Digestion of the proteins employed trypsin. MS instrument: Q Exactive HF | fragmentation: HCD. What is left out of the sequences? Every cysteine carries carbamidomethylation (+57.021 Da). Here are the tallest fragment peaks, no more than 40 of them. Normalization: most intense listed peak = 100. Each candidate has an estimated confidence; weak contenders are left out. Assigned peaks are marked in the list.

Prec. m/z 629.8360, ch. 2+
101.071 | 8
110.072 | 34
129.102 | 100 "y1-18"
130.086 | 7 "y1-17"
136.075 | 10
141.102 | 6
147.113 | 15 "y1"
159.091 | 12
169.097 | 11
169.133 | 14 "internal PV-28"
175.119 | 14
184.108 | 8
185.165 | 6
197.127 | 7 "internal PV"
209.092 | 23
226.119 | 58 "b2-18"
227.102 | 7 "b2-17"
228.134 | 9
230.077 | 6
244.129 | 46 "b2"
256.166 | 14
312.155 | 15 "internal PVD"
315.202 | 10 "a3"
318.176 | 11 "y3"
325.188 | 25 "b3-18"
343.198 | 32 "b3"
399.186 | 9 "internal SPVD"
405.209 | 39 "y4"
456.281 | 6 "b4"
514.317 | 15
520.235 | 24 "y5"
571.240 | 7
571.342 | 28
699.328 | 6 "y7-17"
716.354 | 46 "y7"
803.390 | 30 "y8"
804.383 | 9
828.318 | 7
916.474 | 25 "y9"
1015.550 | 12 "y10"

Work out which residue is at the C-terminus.
Lysine [K].

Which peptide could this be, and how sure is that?
DKVLSPVDSGNK (0.99)

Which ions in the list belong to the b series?
b2, b3 and b4.

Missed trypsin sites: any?
Missed sites: 1, after K2.

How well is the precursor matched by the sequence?
The theoretical m/z is 629.8355, which gives an error of +0.8 ppm.